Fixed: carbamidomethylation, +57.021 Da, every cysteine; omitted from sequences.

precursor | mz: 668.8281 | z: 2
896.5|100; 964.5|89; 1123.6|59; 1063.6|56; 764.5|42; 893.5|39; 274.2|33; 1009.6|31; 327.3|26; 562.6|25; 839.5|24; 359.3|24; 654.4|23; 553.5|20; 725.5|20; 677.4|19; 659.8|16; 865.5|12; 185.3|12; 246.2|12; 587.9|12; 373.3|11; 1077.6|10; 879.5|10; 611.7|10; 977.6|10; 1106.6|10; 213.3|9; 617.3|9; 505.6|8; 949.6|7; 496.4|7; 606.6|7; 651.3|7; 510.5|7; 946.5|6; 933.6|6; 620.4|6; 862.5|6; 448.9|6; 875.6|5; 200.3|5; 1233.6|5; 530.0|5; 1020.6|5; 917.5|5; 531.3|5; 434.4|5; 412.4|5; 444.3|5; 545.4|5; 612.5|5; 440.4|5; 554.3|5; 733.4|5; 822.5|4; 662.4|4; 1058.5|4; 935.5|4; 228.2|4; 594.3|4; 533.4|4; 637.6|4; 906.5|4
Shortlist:
- SWVAESGSVSATR - 0.99
Mods: none | Formula: C56H89N17O21 | Theoretical neutral mass: 1335.6419 Da | Share of listed intensity explained: 36% | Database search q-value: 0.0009 | Neutral mass: 1335.642 Da
Marked peaks: y4+ = 434.4; y5+ = 533.4; y6+ = 620.4; y7+ = 677.4; y8+ = 764.5; y9+ = 893.5; y10+ = 964.5; y11+ = 1063.6; b2+ = 274.2; b3+ = 373.3; b4+ = 444.3; y10-H2O+ = 946.5; a2+ = 246.2; a5+ = 545.4; p-H2O++ = 659.8

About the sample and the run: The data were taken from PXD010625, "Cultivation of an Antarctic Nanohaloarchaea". Sample conditions: run type: fraction series; organism: Candidatus Nanohaloarchaeum antarcticus with Halorubrum lacusprofundi (enrichment co-culture); material: cells (whole cell protein extract); extract: SDS-PAGE gel slice, in-gel trypsin digest; fraction: gel slice below 52 kDa. Proteins were subjected to digestion with trypsin. Data were collected on Orbitrap Fusion Lumos. Fragment m/z values are accurate only to about 0.5.